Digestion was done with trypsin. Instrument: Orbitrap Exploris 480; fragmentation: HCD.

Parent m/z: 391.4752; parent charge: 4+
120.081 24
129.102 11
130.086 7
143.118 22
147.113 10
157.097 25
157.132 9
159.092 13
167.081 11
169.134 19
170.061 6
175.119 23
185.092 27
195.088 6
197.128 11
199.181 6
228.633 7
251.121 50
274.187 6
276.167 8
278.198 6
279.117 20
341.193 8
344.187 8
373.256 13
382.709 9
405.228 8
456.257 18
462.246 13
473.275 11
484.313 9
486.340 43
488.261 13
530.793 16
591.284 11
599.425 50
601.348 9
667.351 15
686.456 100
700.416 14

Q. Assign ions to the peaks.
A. y1+ +K (147.113), y3+ +GH (341.193), y4+ +F (488.261), y5+ +I (601.348), y6+ +V (700.416), b4+ (456.257), b4++ (228.633), b6+ +PN (667.351), b7++ +P (382.709), y1-H2O+ (129.102), y1-NH3+ (130.086), a2+ (157.132), Imm-F (120.081)

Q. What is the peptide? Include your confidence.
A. {"ALRDPNPVVIFGHK": 0.99}

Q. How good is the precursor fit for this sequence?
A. m/z (calc) = 391.4755; error = -0.8 ppm.

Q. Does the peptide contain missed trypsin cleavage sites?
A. 1, C-terminal to R3.